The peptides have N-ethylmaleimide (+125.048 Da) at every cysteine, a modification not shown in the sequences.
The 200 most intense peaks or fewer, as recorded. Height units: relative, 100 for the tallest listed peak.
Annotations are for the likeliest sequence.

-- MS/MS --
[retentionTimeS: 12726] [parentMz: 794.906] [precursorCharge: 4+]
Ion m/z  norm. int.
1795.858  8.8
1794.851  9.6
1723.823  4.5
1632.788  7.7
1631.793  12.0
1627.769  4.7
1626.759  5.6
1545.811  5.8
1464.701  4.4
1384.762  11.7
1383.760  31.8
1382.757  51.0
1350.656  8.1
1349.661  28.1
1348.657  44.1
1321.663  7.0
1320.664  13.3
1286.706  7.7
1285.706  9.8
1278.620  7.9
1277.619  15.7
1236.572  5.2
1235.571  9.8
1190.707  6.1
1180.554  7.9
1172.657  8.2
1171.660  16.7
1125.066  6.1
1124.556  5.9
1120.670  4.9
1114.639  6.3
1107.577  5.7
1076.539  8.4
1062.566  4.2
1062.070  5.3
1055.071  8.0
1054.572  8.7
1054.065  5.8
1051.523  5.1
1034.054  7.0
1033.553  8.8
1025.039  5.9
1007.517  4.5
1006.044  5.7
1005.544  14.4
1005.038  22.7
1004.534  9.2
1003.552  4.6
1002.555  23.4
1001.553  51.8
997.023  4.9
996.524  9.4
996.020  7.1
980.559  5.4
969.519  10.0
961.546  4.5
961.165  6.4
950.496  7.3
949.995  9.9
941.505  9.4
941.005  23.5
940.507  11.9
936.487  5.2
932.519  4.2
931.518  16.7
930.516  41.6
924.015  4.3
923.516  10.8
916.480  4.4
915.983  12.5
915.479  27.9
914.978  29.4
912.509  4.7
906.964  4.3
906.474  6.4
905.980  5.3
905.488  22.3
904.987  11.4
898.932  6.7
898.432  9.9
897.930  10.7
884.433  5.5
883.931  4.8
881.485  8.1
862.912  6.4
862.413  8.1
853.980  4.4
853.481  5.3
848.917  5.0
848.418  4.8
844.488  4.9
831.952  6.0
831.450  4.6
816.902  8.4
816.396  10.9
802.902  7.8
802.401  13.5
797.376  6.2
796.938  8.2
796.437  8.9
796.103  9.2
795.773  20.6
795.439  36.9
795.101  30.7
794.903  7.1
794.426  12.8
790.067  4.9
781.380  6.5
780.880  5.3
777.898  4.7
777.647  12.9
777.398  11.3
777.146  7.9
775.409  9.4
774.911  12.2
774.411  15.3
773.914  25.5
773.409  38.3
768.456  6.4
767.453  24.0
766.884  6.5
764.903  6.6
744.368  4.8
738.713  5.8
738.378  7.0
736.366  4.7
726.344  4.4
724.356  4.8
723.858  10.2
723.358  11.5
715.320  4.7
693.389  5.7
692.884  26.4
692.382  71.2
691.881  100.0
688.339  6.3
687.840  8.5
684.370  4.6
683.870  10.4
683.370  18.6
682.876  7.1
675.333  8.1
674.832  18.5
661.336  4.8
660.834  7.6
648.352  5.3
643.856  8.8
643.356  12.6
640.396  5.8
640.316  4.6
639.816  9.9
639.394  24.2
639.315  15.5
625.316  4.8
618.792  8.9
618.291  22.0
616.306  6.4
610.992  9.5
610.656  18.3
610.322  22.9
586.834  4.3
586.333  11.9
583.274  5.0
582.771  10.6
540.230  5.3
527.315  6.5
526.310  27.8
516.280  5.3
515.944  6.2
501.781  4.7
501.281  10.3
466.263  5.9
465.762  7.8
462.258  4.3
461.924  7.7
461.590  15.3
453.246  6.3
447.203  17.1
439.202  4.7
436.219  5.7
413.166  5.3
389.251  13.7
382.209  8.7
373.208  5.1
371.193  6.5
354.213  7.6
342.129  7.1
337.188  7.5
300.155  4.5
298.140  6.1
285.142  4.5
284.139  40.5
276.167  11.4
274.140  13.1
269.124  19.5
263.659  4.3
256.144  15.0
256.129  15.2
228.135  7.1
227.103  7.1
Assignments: 276.167 y2, 389.251 y3, 526.310 y4, 263.659 y4++, 639.394 y5, 767.453 y6, 930.516 y7, 465.762 y7++, 1001.553 y8, 501.281 y8++, 1114.639 y9, 1171.660 y10, 586.333 y10++, 1285.706 y11, 643.356 y11++, 1382.757 y12, 691.881 y12++, 461.590 y12+++, 1545.811 y13, 773.409 y13++, 515.944 y13+++, 914.978 y15++, 610.322 y15+++, 777.146 y25++++, 298.140 b3, 413.166 b4, 797.376 b7, 1007.517 b9, 1235.571 b10, 618.291 b10++, 1348.657 b11, 674.832 b11++, 723.358 b12++, 1631.793 b13, 816.396 b13++, 1794.851 b14, 897.930 b14++, 912.509 y7-H2O, 682.876 y12-H2O++, 683.370 y12-NH3++, 764.903 y13-NH3++, 1076.539 y17-H2O++, 439.202 b8-NH3++, 1320.664 a11, 794.903 prec++++, 227.103 internal-PE, 256.144 internal-PW-CO, 269.124 internal-PNG, 284.139 internal-PW, 342.129 internal-PED, 382.209 internal-PNGL, 447.203 internal-PWY, 453.246 internal-PNGLA, 616.306 internal-PNGLAY, 715.320 internal-PWYPNG, 726.344 internal-PEDVER, 285.142 internal-PW M+1, 461.924 y12+++ M+1, 462.258 y12+++ M+2, 466.263 y7++ M+1, 501.781 y8++ M+1, 516.280 y13+++ M+1, 527.315 y4 M+1, 586.834 y10++ M+1, 610.656 y15+++ M+1, 610.992 y15+++ M+2, 618.792 b10++ M+1, 640.396 y5 M+1, 643.856 y11++ M+1, 675.333 b11++ M+1, 683.870 y12-NH3++ M+1, 684.370 y12-NH3++ M+2, 692.382 y12++ M+1, 692.884 y12++ M+2, 693.389 y12++ M+3, 723.858 b12++ M+1, 724.356 b12++ M+2, 768.456 y6 M+1, 773.914 y13++ M+1, 774.411 y13++ M+2, 774.911 y13++ M+3, 777.398 y25++++ M+1, 777.647 y25++++ M+2, 777.898 y25++++ M+3, 816.902 b13++ M+1, 898.432 b14++ M+1, 898.932 b14++ M+2, 915.479 y15++ M+1, 915.983 y15++ M+2, 916.480 y15++ M+3, 931.518 y7 M+1, 932.519 y7 M+2, 1002.555 y8 M+1, 1003.552 y8 M+2, 1172.657 y10 M+1, 1236.572 b10 M+1, 1286.706 y11 M+1, 1321.663 a11 M+1, 1349.661 b11 M+1, 1350.656 b11 M+2, 1383.760 y12 M+1, 1384.762 y12 M+2, 1632.788 b13 M+1, 1795.858 b14 M+1
Sequences that fit:
- APEDVERPLCLPWYPNGLAYQLHLTR 99%
Mods: only the fixed ones; Formula: C146H218N38O40S; Explained intensity: 65%; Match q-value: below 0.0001; Source protein: tRNA (cytosine(34)-C(5))-methyltransferase (Nsun2, Q9W4M9); Protein positions: 108-133; Measured neutral mass: 3175.595 Da

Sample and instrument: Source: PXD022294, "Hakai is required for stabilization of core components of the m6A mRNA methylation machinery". The sample was obtained from Drosophila melanogaster. Sample details: strain: S2R+; material: cells; genotype: control knockdown (lacZ dsRNA). The proteins had been digested by trypsin. Mass spectrometer: Q Exactive Plus. Fragmentation method: HCD.